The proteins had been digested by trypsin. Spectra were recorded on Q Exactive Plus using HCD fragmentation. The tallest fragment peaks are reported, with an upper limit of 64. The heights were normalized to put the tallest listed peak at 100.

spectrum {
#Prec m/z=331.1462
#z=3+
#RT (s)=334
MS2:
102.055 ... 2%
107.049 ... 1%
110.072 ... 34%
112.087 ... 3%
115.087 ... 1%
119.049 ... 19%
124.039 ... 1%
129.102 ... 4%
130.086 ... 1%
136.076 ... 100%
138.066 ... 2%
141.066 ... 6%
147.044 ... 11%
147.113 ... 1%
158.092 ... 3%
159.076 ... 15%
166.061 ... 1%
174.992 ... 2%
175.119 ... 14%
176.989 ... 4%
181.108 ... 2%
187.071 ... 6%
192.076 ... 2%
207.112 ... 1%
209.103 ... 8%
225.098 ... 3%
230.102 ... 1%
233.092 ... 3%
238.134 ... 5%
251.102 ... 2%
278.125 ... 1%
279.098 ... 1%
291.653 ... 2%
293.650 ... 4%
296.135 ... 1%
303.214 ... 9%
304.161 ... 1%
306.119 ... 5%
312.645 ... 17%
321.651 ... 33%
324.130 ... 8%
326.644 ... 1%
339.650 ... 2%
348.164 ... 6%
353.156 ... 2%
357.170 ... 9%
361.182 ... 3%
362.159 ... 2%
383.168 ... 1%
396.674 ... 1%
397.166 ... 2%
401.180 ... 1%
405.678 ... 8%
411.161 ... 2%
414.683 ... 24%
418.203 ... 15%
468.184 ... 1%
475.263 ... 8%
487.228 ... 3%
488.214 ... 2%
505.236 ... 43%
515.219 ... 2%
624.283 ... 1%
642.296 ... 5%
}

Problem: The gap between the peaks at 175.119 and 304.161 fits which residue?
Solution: Observed difference: 129.042. Matching residue: glutamate (E). Residue mass: 129.043.

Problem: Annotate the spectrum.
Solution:
- y1, 175.12
- y2, 304.16
- y3, 361.18
- y4, 418.20
- y5, 505.24
- y6, 642.30
- y6 2+, 321.65
- y7 2+, 357.17
- y8 2+, 414.68
- b2, 279.10
- y1-NH3, 158.09
- y4-NH3, 401.18
- y5-H2O, 487.23
- y5-NH3, 488.21
- y6-H2O, 624.28
- y6-H2O 2+, 312.65
- y7-H2O 2+, 348.16
- y8-H2O 2+, 405.68
- a2, 251.10
- int DA-CO, 159.08
- int AH-CO, 181.11
- int DA, 187.07
- int AH, 209.10
- int HS, 225.10
- int AHS-H2O, 278.13
- int AHS, 296.14
- int DAH, 324.13
- int AHSG, 353.16
- int DAHS, 411.16
- imm. E, 102.06
- imm. H, 110.07
- imm. R-NH3, 112.09
- imm. Y, 136.08

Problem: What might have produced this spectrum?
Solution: YDAHSGGER - confident, 99%

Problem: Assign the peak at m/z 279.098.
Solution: The signal at m/z 279.098 is annotated b2: the first 2 residues (YD), charge 1+.